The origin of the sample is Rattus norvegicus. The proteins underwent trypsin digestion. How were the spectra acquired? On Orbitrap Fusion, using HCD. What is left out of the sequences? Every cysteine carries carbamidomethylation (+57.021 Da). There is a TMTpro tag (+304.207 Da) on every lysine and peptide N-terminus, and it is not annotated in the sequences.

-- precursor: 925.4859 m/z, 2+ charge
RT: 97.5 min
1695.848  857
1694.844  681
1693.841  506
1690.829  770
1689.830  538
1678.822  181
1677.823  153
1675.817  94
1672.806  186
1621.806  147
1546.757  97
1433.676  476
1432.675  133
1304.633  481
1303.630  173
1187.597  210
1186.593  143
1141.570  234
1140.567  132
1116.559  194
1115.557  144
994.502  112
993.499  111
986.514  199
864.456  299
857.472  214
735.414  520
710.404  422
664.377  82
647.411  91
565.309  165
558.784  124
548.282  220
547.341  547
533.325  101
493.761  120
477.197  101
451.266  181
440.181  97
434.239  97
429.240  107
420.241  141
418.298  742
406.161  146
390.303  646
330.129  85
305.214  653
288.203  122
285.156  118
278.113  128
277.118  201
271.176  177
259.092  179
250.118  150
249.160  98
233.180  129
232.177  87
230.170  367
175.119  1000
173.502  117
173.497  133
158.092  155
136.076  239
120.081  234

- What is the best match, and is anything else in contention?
  - IEYFEEAVNYLR (very high, 99%)

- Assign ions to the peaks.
  175.119 y1 | 418.298 b1 | 305.214 tag ion | 390.303 a1 | 547.341 b2 | 735.414 y6 | 710.404 b3 | 864.456 y7 | 136.076 immonium Y | 120.081 immonium F | 548.282 y4-NH3 | 857.472 b4 | 1187.597 b7 isotope | 277.118 internal FE | 986.514 b5 | 1116.559 b6 isotope | 451.266 y3 | 259.092 internal EE | 271.176 y2-NH3 | 1303.630 y10 | 565.309 y4 | 158.092 y1-NH3 | 250.118 internal NY-CO | 406.161 internal FEE | 1115.557 b6 | 1186.593 b7 | 1432.675 y11 | 1140.567 y9 | 278.113 internal NY | 288.203 y2 | 285.156 internal AVN | 994.502 y8 isotope | 993.499 y8 | 477.197 internal FEEA | 440.181 internal EYF | 434.239 y3-NH3 | 330.129 internal EEA | 664.377 y5